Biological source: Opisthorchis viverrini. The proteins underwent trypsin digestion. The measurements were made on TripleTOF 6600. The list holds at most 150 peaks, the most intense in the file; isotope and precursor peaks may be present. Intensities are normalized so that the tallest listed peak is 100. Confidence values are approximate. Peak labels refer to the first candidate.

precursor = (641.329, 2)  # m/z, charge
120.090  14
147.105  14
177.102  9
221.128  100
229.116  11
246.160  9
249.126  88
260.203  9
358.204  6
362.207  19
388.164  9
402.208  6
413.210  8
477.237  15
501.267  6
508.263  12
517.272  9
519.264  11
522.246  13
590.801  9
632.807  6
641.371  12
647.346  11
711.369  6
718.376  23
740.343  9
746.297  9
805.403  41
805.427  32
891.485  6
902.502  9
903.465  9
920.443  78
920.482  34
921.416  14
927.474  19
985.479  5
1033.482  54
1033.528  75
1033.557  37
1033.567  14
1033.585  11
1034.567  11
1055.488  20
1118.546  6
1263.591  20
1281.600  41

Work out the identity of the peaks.
a2 = 221.128, int(LD) = 229.116, b2 = 249.126, b3 = 362.207, int(NC[+57.0215]I) = 388.164, b4 = 477.237, y9-18^2 = 508.263, y9^2 = 517.272, y10^2 = 590.801, p-17^2 = 632.807, y5 = 647.346, y7 = 805.427, y8 = 920.443, y9 = 1033.528

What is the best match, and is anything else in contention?
1) TFLDSANC[+57.0215]ILK, 99%

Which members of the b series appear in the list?
b2, b3 and b4.

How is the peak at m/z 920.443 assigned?
Identity of m/z 920.443: y8 - the last 8 residues (DSANCILK), charge 1+.

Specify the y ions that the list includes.
y5, y7, y8, y9 and y10.

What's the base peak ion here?
The peak at m/z 221.128 is a2: the first 2 residues (TF), charge 1+, minus CO.